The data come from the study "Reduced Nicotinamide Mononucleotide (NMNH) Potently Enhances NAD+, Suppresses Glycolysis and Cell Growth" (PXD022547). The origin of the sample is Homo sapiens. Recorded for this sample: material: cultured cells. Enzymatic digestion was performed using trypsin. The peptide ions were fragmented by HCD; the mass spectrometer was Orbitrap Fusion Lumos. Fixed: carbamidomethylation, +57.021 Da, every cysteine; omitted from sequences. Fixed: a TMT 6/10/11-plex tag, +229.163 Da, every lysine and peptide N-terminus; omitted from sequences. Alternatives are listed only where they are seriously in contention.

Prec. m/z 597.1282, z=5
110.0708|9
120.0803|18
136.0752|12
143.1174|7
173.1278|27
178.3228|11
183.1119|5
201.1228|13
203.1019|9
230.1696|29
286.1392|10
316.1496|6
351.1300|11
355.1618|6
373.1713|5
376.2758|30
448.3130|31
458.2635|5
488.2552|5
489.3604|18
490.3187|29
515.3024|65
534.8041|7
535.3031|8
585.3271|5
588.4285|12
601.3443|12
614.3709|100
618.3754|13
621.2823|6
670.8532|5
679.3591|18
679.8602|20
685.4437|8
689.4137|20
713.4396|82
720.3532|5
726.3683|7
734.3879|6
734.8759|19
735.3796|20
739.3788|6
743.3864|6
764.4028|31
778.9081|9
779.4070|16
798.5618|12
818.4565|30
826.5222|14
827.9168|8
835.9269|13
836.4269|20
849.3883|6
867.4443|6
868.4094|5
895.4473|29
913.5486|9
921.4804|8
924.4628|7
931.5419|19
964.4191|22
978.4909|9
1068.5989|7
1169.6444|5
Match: IGDVVLSIDGINAQGMTHLEAQNK (0.99)
Mods: only the fixed ones; Calculated monoisotopic mass: 2980.6058 Da; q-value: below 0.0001; Taxon: Homo sapiens
Explained peaks: 110.0708 (imm. H), 173.1278 (LS-28 internal), 183.1119 (LS-18 internal), 201.1228 (LS internal), 230.1696 (whole tag), 286.1392 (IDG internal), 316.1496 (SID internal), 373.1713 (SIDG internal), 376.2758 (y1), 490.3187 (y2), 515.3024 (b3), 534.8041 (y7(2+)), 535.3031 (y7(2+) 13C), 585.3271 (y8(2+)), 601.3443 (y3-17), 614.3709 (b4), 618.3754 (y3), 679.3591 (y10(2+)), 679.8602 (y10(2+) 13C), 685.4437 (a5), 689.4137 (y4), 713.4396 (b5), 734.3879 (y11-18(2+)), 734.8759 (y11-17(2+)), 735.3796 (y11-17(2+) 13C), 743.3864 (y11(2+)), 778.9081 (y12(2+)), 779.4070 (y12(2+) 13C), 818.4565 (y5), 826.5222 (b6), 835.9269 (y13(2+)), 836.4269 (y13(2+) 13C), 913.5486 (b7), 931.5419 (y6), 978.4909 (y16(2+)), 1068.5989 (y7), 1169.6444 (y8)